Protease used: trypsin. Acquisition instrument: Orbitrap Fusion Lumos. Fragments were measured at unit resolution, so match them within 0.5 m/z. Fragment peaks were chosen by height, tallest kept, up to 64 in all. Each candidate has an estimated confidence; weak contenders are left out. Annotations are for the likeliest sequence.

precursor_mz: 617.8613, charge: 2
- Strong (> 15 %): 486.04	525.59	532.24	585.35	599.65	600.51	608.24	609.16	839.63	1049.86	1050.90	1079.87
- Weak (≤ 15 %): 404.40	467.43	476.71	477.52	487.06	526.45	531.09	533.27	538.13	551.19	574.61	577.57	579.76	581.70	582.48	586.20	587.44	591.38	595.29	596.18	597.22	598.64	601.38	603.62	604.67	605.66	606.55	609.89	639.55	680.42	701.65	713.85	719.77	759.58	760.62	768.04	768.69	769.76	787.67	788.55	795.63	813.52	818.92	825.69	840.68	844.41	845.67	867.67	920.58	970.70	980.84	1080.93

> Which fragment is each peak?
639.55 y6+ | 768.69 y7+ | 839.63 y8+ | 1049.86 y10+ | 525.59 y10++ | 467.43 b5+ | 867.67 b9+ | 980.84 b10+ | 1079.87 b11+ | 609.16 parent-H2O++ | 840.68 y8+ iso1 | 1050.90 y10+ iso1 | 1080.93 b11+ iso1

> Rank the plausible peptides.
GKPIAESAIIVH, 99%

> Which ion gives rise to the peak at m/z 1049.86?
The ion y10+ accounts for m/z 1049.86: the last 10 residues (PIAESAIIVH), charge 1+.

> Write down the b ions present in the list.
b5, b9, b10 and b11.

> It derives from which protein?
glutathione transferase (SELMODRAFT_419375, D8S8R1), residues 64 to 75; the same sequence is also encoded elsewhere (other genes: 12).

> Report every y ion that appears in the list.
y6, y7, y8 and y10.